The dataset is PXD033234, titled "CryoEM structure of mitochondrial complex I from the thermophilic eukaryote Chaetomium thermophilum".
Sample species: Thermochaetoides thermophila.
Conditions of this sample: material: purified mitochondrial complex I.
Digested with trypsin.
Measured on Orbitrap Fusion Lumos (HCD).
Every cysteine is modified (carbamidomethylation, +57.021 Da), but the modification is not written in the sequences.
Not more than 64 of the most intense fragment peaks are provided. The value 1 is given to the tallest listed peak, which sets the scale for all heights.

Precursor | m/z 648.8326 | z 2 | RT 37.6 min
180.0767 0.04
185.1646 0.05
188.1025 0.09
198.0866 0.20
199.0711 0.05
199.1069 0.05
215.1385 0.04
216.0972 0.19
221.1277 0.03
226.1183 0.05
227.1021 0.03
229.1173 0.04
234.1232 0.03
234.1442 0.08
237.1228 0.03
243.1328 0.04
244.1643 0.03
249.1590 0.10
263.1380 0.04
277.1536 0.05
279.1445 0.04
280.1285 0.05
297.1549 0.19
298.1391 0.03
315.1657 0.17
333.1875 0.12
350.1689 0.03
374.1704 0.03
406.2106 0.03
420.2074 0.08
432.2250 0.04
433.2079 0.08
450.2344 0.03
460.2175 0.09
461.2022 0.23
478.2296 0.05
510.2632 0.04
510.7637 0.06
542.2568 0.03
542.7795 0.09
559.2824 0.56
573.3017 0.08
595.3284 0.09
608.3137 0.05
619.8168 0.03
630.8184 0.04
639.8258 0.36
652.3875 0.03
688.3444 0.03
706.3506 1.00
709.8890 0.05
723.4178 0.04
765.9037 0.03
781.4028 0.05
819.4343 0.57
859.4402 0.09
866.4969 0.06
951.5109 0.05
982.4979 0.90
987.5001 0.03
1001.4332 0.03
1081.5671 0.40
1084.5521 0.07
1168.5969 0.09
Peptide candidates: {"QSVYIFPEGTR": 0.99}
Molecular formula: C59H89N15O18
Cleavages seen: 7 of 10
Protein's organism: Chaetomium thermophilum
Annotated peaks: {"333.1875": "y3", "559.2824": "y5", "706.3506": "y6", "819.4343": "y7", "982.4979": "y8", "1081.5671": "y9", "1168.5969": "y10", "216.0972": "b2", "315.1657": "b3", "478.2296": "b4", "542.2568": "y5-17", "688.3444": "y6-18", "198.0866": "b2-18", "199.0711": "b2-17", "297.1549": "b3-18", "298.1391": "b3-17", "460.2175": "b4-18", "461.2022": "b4-17", "573.3017": "b5-18", "188.1025": "a2", "450.2344": "a4", "639.8258": "parent-18^2", "199.1069": "PE-28 internal", "227.1021": "PE internal", "249.1590": "YI-28 internal", "263.1380": "VY internal", "277.1536": "YI internal", "350.1689": "SVY internal", "374.1704": "FPE internal"}